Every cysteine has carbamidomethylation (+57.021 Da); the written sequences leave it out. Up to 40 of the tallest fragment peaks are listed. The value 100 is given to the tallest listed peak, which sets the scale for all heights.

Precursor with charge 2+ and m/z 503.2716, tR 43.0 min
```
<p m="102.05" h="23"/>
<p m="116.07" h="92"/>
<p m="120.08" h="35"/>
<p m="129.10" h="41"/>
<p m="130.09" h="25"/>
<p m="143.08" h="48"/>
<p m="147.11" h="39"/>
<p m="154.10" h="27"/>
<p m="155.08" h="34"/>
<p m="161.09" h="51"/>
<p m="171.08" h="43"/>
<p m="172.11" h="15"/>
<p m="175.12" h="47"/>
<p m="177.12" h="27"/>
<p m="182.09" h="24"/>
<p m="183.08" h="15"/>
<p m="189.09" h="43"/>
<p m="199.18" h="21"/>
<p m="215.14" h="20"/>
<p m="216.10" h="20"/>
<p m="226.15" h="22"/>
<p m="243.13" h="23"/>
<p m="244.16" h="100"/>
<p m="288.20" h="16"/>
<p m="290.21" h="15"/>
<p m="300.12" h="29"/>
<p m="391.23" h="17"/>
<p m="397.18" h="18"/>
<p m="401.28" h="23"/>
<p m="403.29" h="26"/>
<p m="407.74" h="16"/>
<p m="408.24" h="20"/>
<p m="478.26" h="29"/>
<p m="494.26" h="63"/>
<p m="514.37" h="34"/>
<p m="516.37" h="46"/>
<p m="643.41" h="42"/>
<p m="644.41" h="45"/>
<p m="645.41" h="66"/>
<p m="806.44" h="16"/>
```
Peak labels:
147.11 y1 +K
244.16 y2 +P
391.23 y3 +F
478.26 y4 +S
806.44 y7 +TNI
129.10 y1-18
130.09 y1-17
226.15 y2-18
182.09 b2-18
183.08 b2-17
397.18 b4-18
172.11 a2
494.26 prec-18(2+)
120.08 imm. F
Best candidate: QATNISFPK
Confidence in the match: 99%
Mods: none | Intensity explained: 34% | Backbone bonds with an ion: 5 of 8 | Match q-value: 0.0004 | Precursor neutral mass: 1004.529 Da

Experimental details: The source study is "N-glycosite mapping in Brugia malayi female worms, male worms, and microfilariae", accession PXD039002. Biological source: Brugia malayi. Sample details: material: microfilariae; time: microfilariae; treatment: PNGase F deglycosylation in 18O water; extract: total tryptic peptides (no enrichment). Protease used: trypsin. The mass spectrometer used was Q Exactive, with HCD as the fragmentation method.